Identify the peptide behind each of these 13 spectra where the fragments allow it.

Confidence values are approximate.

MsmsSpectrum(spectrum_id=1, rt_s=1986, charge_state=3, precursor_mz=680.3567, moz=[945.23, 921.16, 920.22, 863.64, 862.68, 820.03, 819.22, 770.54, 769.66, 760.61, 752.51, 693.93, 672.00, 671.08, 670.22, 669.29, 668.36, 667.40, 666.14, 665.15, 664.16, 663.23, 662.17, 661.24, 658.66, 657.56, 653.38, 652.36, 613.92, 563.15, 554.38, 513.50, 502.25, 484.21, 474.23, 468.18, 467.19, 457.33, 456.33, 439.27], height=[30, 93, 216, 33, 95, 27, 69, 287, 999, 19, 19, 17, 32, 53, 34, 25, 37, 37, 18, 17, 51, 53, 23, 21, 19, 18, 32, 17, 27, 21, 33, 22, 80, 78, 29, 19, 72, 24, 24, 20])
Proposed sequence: GE[Methyl]DSVPDTVHHVVVPVNPK, highly likely, 85%
Precursor error: -0.0 ppm | Organism: Homo sapiens
Fragment assignments: 457.33 = y4; 554.38 = y5; 653.38 = y6; 769.66 = y14^2; 819.22 = y15^2; 862.68 = y16^2; 920.22 = y17^2; 502.25 = b5; 484.21 = b5-H2O

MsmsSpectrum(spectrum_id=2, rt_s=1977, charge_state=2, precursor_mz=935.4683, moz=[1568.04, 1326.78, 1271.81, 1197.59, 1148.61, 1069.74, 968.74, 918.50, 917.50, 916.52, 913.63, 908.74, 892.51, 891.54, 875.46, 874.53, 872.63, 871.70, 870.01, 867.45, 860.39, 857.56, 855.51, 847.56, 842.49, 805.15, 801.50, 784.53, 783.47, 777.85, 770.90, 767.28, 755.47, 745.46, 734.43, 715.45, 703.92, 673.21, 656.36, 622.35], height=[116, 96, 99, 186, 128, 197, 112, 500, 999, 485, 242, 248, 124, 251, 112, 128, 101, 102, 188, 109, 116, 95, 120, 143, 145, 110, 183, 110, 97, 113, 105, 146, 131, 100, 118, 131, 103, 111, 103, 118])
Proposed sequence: VE[Methyl]IDQQQLTQQQLNGN, less likely, 30%; VEID[Methyl]QQQLTQQQLNGN, less likely, 5%
Fragment assignments (first sequence): 673.21 = y6; 801.50 = y7; 1271.81 = y11; 855.51 = b7; 968.74 = b8; 1069.74 = b9; 1197.59 = b10; 656.36 = y6-NH3; 783.47 = y7-H2O; 784.53 = y7-NH3

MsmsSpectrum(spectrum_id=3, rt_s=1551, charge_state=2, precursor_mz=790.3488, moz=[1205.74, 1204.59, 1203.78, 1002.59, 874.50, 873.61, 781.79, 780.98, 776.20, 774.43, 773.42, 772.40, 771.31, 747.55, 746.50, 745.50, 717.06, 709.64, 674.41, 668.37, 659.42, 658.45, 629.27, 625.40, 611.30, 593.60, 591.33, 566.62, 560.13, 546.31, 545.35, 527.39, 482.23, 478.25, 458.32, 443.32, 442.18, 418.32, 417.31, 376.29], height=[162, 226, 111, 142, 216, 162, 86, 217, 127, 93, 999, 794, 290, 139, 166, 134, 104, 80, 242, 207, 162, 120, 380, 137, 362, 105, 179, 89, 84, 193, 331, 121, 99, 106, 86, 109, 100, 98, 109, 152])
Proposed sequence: M[Oxidation]DLN[Deamidated]SEQAEQLER, highly likely, 90%
Precursor error: -0.1 ppm | Organism: Homo sapiens
Fragment assignments: 417.31 = y3; 545.35 = y4; 674.41 = y5; 745.50 = y6; 873.61 = y7; 1002.59 = y8; 1204.59 = y10; 659.42 = y11^2; 717.06 = y12^2; 376.29 = b3; 527.39 = y4-H2O; 1205.74 = y10 isotope

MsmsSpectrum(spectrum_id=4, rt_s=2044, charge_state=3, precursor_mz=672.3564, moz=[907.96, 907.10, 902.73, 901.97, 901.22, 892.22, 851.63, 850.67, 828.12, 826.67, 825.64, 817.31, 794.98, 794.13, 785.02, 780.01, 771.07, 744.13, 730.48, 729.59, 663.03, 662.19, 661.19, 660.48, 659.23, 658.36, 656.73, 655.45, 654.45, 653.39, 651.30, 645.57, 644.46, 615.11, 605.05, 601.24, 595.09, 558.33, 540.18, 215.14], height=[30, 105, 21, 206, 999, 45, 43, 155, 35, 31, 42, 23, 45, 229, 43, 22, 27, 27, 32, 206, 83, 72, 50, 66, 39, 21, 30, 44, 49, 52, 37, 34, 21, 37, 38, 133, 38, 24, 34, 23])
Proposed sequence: TITLEVEPS[Formyl]DTIENVKAK, less likely, 25%; TITLEVEPSDT[Formyl]IENVKAK, less likely, 5%
Fragment assignments (first sequence): 729.59 = y13^2; 794.13 = y14^2; 850.67 = y15^2; 901.22 = y16^2; 601.24 = y16^3; 215.14 = b2; 558.33 = b5

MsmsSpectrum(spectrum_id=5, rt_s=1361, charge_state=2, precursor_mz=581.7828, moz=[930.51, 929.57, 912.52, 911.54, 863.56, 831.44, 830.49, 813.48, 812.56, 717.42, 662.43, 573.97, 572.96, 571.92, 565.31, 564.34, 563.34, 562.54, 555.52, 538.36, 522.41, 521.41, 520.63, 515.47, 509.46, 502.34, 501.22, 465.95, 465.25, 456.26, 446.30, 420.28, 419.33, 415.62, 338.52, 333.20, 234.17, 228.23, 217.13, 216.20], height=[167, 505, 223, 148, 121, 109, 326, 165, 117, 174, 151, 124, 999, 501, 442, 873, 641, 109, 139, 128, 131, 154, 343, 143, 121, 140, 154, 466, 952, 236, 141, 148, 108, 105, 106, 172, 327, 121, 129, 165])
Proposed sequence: EVASNSELVQS, almost certain, 99%
Precursor error: -0.3 ppm | Organism: Homo sapiens | Cleavage: one end was not made by the enzyme
Fragment assignments: 234.17 = y2; 333.20 = y3; 446.30 = y4; 662.43 = y6; 863.56 = y8; 501.22 = b5; 717.42 = b7; 830.49 = b8; 929.57 = b9; 216.20 = y2-H2O; 813.48 = b8-NH3; 911.54 = b9-H2O; 912.52 = b9-NH3; 572.96 = p-H2O^2; 831.44 = b8 isotope; 930.51 = b9 isotope

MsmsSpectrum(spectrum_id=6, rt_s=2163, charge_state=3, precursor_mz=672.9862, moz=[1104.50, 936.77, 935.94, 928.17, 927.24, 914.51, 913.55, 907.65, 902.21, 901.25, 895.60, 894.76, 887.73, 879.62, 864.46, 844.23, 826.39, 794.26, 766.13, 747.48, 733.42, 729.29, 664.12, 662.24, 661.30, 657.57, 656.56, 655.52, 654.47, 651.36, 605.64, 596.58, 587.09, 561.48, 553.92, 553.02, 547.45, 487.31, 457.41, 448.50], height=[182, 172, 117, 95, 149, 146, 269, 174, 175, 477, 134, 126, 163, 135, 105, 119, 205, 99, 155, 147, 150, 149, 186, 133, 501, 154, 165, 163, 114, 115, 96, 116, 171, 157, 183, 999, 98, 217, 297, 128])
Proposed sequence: DNTRPGANSPE[Methyl]MWSEAIK, more likely than not, 80%; DNTRPGANSPEMWSE[Methyl]AIK, less likely, 5%
Organism: Homo sapiens
Fragment assignments (first sequence): 547.45 = y5; 733.42 = y6; 864.46 = y7; 1104.50 = y9; 553.02 = y9^2; 596.58 = y10^2; 766.13 = y14^2; 894.76 = y16^2; 487.31 = b4; 826.39 = b8; 913.55 = b9; 457.41 = b9^2; 879.62 = b16^2; 935.94 = b17^2; 844.23 = y15^2 or b15^2; 914.51 = b9 isotope

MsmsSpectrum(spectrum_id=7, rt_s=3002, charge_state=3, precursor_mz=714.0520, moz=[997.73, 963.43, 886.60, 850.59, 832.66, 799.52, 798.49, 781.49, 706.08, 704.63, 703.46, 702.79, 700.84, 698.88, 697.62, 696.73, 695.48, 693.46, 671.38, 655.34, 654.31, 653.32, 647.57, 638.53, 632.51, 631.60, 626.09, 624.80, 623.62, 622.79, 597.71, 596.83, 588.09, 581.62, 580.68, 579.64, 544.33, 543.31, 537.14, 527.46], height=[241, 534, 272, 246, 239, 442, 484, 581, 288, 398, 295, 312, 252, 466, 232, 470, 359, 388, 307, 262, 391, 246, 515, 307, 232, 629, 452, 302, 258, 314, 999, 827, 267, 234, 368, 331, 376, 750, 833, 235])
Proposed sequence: KSPSGPVKS[Phospho]PPLSPVGTTPVK, less likely, 35%; KSPSGPVKSPPLS[Phospho]PVGTTPVK, less likely, 20%; KS[Phospho]PSGPVKSPPLSPVGTTPVK, less likely, 15%; KSPS[Phospho]GPVKSPPLSPVGTTPVK, less likely, 5%
Fragment assignments (first sequence): 798.49 = y8; 596.83 = y12^2; 963.43 = y19^2; 653.32 = b7; 781.49 = b8; 588.09 = y12-H2O^2; 850.59 = b18-H3PO4^2 or b9-H3PO4; 997.73 = b20^2 or y20-H2O^2

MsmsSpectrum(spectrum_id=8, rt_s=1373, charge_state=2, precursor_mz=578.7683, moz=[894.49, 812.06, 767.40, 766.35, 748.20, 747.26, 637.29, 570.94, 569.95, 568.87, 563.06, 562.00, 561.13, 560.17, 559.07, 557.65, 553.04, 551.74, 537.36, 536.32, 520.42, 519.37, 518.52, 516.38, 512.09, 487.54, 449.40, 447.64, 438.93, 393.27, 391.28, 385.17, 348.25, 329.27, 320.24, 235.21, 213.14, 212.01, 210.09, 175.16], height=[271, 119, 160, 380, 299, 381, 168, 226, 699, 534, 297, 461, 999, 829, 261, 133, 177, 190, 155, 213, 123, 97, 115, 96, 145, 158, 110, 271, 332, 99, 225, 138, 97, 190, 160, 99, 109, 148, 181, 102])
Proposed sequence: VYQETSE[Methyl]MR, more likely than not, 80%
Fragment assignments: 175.16 = y1; 449.40 = y3; 536.32 = y4; 637.29 = y5; 766.35 = y6; 894.49 = y7; 391.28 = b3; 438.93 = y7-H2O^2; 235.21 = a2; 520.42 = b4 or y8-H2O^2; 569.95 = p-H2O^2; 767.40 = y6 isotope

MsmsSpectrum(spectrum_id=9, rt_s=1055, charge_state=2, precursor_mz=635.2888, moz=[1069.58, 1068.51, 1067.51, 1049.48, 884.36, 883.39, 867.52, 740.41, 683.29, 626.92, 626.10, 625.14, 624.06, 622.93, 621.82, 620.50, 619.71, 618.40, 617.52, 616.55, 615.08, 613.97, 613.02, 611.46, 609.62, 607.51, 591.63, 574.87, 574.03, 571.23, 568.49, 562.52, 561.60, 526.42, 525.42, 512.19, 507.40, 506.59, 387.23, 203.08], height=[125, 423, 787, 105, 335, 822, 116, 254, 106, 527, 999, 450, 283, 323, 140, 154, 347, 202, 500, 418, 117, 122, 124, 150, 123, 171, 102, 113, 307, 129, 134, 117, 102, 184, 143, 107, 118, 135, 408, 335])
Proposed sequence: AEGPGRGDE[Methyl]PSPS, highly likely, 90%
Precursor error: -0.2 ppm | Organism: Homo sapiens
Fragment assignments: 203.08 = y2; 387.23 = y4; 740.41 = b8; 883.39 = b9; 1067.51 = b11; 512.19 = y5-H2O; 526.42 = y11-H2O^2; 1049.48 = b11-H2O; 626.10 = p-H2O^2; 884.36 = b9 isotope; 1068.51 = b11 isotope

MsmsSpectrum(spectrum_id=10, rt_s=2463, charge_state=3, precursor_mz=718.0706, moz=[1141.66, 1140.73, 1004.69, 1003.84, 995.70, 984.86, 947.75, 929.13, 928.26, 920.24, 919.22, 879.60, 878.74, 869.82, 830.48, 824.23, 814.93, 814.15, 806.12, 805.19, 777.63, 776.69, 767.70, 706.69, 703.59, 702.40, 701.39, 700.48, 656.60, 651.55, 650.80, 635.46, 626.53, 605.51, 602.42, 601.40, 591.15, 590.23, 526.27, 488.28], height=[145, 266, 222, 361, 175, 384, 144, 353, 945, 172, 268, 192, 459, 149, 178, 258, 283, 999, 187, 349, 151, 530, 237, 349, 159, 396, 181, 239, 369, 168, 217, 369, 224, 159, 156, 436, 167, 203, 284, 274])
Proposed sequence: ALIVEPSRELAE[Methyl]QTLNNIK, more likely than not, 75%; ALIVEPSRE[Methyl]LAEQTLNNIK, less likely, 10%
Organism: Homo sapiens
Fragment assignments (first sequence): 488.28 = y4; 601.40 = y5; 702.40 = y6; 830.48 = y7; 814.15 = y14^2; 878.74 = y15^2; 928.26 = y16^2; 984.86 = y17^2; 526.27 = b5; 995.70 = b9; 590.23 = b11^2; 776.69 = b14^2; 1003.84 = b18^2; 602.42 = y5 isotope; 703.59 = y6 isotope

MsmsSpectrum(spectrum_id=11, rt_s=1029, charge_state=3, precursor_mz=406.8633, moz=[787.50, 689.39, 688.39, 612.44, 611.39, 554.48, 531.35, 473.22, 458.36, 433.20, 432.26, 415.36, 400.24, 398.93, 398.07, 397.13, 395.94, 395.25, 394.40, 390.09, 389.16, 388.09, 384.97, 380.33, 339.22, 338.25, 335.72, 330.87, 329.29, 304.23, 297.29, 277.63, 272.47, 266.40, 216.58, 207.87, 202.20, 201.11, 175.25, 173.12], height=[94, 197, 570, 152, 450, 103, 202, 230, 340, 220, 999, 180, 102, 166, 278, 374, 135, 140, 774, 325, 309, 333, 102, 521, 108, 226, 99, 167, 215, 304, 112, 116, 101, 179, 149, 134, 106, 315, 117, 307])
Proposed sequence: N[Deamidated]RC[Carbamidomethyl]QNRDVR, about even, 40%
Fragment assignments: 175.25 = y1; 787.50 = y6; 394.40 = y6^2; 432.26 = b3; 216.58 = b3^2; 277.63 = b6^3; 473.22 = b7^2; 433.20 = b3 isotope

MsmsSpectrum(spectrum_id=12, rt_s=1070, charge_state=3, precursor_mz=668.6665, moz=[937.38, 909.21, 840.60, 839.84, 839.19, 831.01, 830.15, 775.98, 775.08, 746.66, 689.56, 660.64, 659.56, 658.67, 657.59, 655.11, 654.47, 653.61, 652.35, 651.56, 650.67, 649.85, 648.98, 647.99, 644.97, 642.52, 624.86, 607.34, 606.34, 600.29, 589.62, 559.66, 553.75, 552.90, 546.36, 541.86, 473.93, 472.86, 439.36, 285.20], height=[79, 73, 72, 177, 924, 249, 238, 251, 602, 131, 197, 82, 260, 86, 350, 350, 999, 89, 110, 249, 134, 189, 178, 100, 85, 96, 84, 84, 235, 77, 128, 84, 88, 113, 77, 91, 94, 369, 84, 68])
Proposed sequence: LGRQGNLSSSGNQ[Deamidated]EGSQKR, less likely, 20%; LGRQGNLSSSGN[Deamidated]QEGSQKR, less likely, 15%; LGRQGNLSSSGNQEGSQ[Deamidated]KR, less likely, 15%; LGRQGN[Deamidated]LSSSGNQEGSQKR, less likely, 10%
Fragment assignments (first sequence): 546.36 = y10^2; 775.08 = y15^2; 839.19 = y16^2; 285.20 = y2-H2O

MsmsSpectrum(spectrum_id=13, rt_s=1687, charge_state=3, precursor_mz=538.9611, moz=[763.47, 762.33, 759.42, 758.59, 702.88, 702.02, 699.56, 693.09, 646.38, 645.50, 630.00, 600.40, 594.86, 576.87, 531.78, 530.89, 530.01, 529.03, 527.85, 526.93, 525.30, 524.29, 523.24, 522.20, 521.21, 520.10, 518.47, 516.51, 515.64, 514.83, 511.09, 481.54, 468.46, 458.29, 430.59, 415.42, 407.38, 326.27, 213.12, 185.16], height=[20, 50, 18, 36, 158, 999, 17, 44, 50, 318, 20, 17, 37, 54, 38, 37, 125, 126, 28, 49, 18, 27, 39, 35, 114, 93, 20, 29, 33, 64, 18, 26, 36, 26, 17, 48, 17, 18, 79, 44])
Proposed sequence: VLITEN[Deamidated]DVKEGLQR, more likely than not, 80%; VLITENDVKEGLQ[Deamidated]R, less likely, 10%
Organism: Homo sapiens
Fragment assignments (first sequence): 415.42 = y7^2; 594.86 = y10^2; 645.50 = y11^2; 702.02 = y12^2; 758.59 = y13^2; 213.12 = b2; 326.27 = b3; 521.21 = y9-H2O^2; 185.16 = a2

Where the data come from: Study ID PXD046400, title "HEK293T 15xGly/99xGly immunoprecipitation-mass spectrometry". Source species: Homo sapiens. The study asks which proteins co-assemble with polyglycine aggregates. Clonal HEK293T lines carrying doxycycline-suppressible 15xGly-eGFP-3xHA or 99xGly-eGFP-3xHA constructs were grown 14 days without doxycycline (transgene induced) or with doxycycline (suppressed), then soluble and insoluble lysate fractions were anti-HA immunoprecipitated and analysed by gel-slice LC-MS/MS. Cleavage enzyme: trypsin. Data were collected with CID fragmentation on LTQ Orbitrap Elite. Fragments were measured at unit resolution, so match them within 0.5 m/z.